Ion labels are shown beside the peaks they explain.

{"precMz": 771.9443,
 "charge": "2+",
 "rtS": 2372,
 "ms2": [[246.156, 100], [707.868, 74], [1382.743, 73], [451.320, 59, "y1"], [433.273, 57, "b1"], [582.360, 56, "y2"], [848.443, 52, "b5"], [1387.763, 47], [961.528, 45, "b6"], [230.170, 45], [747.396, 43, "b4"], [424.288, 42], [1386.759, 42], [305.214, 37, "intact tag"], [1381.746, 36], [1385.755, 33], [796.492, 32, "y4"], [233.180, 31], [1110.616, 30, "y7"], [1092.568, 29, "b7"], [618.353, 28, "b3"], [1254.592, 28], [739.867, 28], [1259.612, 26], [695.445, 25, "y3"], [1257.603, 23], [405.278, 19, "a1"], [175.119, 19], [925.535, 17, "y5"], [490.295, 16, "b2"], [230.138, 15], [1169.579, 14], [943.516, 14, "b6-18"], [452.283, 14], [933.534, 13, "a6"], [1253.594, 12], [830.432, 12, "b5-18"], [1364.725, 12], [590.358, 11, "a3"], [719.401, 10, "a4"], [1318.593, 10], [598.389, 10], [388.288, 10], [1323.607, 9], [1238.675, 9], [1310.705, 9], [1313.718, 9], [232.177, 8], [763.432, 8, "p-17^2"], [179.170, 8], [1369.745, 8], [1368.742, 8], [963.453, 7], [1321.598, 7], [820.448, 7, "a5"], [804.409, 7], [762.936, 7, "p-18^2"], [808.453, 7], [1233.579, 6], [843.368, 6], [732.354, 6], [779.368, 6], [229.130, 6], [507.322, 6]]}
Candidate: (tmtpro)-QGQETIMK(tmtpro), 99%
Molecular formula: C54[13C]14H117N13[15N]4O20S
Share of listed intensity explained: 42%
Backbone bonds with an ion: 7 of 7
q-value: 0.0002
Protein match: Sialate O-acetylesterase (SIAE, Q9HAT2)
Location: 63-70
Protein's organism: Homo sapiens
Measured neutral mass: 1541.874 Da

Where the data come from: Conditions of this sample: organism: Homo sapiens; influenza A virus; strain: A549; material: cells; fraction: F14. Digestion protease: trypsin. Fragmentation: HCD.